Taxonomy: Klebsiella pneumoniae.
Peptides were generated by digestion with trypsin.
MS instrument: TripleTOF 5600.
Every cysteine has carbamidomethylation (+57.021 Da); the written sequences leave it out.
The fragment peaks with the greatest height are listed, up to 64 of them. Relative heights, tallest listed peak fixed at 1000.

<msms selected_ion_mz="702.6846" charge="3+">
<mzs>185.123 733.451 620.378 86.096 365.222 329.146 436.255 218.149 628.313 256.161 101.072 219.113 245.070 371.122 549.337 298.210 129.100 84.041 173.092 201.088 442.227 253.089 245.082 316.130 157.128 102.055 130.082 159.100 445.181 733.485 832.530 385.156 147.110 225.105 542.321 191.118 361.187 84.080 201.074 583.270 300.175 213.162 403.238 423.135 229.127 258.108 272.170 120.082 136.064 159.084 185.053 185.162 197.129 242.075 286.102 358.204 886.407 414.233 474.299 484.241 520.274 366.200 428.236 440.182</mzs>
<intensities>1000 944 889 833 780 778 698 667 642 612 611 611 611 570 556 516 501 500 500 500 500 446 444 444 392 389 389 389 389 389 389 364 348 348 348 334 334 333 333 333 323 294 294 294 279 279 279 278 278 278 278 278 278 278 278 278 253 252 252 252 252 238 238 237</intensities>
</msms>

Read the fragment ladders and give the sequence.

Precursor record: m/z 702.6846 | charge 3+ | neutral mass 2105.032 Da.

y series (read from the C-terminus; start 19.018, water plus a proton):
y1 147.110: +128.092 = K
y2 218.149: +71.039 = A
y3 365.222: +147.073 = F
y4 436.255: +71.033 = A
y5 549.337: +113.082 = L/I
y6 620.378: +71.041 = A
y7 733.451: +113.073 = L/I
y8 832.530: +99.079 = V
Delta (MH+ - last y): 1273.51 = unidentified residues

b ions: N-terminus first, starting mass one proton (1.007):
b2 201.088: +200.081 = a gap that may be A + E (this step gives no order)
b3 329.146: +128.058 = Q
b4 442.227: +113.081 = L/I
b5 628.313: +186.086 = W
b7 886.407: +258.094 = a mass that would fit E + E

The complement of y 832.530 lies 388.11 from b 886.407: unidentified residues

The steps fix <gap 200.081>QLW<gap 258.094><gap 388.11>VLALAFAK, where a mass stands for residues that they leave open. L is written for L/I.

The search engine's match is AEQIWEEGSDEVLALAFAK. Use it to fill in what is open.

200.081 = AE (calculated 200.080)
258.094 = EE (calculated 258.085)
388.11 = GSDE (calculated 388.123)
Its calculated mass is 2105.032 Da, and the precursor gives 2105.032.

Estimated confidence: 99%
Peak labels:
147.110	y1
218.149	y2
365.222	y3
436.255	y4
549.337	y5
620.378	y6
733.451	y7
832.530	y8
201.088	b2
329.146	b3
442.227	b4
628.313	b5
886.407	b7
173.092	a2
414.233	a4
84.080	immonium K-NH3
86.096	immonium L/I
101.072	immonium Q
102.055	immonium E
120.082	immonium F